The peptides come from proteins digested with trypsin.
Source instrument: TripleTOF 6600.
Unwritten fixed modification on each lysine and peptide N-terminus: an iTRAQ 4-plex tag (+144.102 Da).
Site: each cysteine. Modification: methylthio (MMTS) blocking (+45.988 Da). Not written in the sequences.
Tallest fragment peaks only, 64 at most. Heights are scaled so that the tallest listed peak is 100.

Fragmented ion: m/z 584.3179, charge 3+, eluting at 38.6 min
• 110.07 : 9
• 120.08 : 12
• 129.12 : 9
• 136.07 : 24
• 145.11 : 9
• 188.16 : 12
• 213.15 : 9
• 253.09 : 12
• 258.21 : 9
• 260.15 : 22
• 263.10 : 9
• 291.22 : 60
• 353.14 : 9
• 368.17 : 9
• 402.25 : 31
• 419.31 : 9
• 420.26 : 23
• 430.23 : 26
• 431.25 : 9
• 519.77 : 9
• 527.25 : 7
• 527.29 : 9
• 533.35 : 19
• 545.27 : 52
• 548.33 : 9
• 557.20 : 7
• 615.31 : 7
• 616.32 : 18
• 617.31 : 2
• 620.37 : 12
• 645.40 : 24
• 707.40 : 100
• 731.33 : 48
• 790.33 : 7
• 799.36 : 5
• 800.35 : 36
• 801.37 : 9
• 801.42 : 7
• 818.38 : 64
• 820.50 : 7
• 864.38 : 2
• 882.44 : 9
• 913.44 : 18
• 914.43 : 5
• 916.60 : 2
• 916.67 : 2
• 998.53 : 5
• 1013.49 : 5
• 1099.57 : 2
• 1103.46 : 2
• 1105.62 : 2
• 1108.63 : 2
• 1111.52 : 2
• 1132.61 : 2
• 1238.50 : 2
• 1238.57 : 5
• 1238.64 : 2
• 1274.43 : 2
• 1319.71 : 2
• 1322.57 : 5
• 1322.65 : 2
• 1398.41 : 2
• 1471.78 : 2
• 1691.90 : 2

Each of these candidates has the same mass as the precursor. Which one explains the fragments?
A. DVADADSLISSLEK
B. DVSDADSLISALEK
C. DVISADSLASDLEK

A, namely DVADADSLISSLEK. b and y ion matches: 10 for A, 3 for B and 3 for C.

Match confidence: secure, 99%
Fragment ions: y1 = 291.22, a3 = 402.25, y2 = 420.26, b4-H2O = 527.25, y3 = 533.35, b4 = 545.27, b5 = 616.32, y4 = 620.37, y5 = 707.40, b6 = 731.33, b7-H2O = 800.35, b7 = 818.38, y6 = 820.50, b8-H2O = 913.44